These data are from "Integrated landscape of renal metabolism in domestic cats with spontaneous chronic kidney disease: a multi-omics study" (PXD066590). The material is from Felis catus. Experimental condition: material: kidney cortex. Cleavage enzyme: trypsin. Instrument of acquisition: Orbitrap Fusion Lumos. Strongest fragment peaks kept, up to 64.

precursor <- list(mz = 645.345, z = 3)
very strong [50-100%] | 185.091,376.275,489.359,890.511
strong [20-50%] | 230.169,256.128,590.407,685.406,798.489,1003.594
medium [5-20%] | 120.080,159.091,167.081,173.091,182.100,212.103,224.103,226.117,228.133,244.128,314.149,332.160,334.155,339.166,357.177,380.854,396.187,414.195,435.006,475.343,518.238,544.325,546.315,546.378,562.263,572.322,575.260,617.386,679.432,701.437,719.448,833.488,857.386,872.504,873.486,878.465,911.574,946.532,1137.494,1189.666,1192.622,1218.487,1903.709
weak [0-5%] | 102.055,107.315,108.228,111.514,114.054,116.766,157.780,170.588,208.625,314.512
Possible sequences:
1. [+42.0106]-AAATGPSFWLGNETLK[+229.1629] (0.99)
PTMs: acetylation on the N-terminus and a TMT 6/10/11-plex tag on K16
Chemical formula: C86[13C]4H137N20[15N]O26
Matched intensity: 75%
Backbone bonds with an ion: 13 of 15
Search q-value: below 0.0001
Protein match: Xaa-Pro dipeptidase (PEPD, A0ABI7X468)
Location: 2-17
Species: Felis catus
Precursor neutral mass: 1933.013 Da
Fragment assignments:
102.055 imm. E
114.054 b1
120.080 imm. F
159.091 imm. W
167.081 b2-H2O
173.091 int. AT
185.091 b2
226.117 int. AAT-H2O
228.133 a3
230.169 cleaved tag
244.128 int. AAT
256.128 b3
314.149 int. PSF-H2O
332.160 int. PSF
334.155 int. FW
339.166 b4-H2O
357.177 b4
376.275 y1
396.187 b5-H2O
414.195 b5
489.359 y2
518.238 int. PSFW
590.407 y3
701.437 y4-H2O
719.448 y4
833.488 y5
872.504 y6-H2O
873.486 y6-NH3
890.511 y6
1003.594 y7
1189.666 y8